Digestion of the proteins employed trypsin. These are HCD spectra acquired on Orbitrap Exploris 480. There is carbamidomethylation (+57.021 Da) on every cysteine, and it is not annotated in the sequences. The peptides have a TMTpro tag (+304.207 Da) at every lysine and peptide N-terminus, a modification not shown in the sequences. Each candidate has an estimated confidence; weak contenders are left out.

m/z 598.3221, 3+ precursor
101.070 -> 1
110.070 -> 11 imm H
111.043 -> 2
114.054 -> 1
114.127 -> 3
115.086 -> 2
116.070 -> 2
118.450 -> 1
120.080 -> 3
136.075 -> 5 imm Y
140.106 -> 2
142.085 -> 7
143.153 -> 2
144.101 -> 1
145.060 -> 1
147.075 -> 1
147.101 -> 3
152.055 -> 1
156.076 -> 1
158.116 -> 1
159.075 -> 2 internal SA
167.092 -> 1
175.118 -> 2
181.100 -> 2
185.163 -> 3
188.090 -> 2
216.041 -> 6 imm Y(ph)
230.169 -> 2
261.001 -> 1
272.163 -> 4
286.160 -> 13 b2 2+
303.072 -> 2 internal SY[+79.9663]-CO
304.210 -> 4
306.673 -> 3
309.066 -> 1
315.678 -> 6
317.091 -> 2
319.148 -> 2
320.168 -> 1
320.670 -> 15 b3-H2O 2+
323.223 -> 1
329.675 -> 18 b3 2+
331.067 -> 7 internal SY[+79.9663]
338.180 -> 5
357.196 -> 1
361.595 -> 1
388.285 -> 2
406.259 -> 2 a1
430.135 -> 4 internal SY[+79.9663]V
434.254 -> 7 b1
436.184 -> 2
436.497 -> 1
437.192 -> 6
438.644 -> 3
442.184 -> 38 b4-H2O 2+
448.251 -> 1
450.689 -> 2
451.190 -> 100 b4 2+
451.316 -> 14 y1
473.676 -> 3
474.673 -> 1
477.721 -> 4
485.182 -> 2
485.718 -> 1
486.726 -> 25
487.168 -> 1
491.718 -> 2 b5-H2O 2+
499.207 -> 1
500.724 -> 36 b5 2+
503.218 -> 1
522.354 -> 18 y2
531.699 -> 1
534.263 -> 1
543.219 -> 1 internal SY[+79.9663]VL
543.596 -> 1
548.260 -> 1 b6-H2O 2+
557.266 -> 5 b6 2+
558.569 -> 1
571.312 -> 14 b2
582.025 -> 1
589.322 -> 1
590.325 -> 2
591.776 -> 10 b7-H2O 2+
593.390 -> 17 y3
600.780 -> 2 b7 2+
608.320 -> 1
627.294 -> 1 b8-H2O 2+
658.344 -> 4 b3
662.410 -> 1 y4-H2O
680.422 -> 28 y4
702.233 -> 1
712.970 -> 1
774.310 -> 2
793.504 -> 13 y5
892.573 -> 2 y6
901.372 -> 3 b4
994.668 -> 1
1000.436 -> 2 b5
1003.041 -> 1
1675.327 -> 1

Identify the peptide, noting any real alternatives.
EHSY[+79.9663]VLSAAK - 99%

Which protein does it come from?
Zinc finger protein 185 (ZNF185, O15231), residues 192 to 201.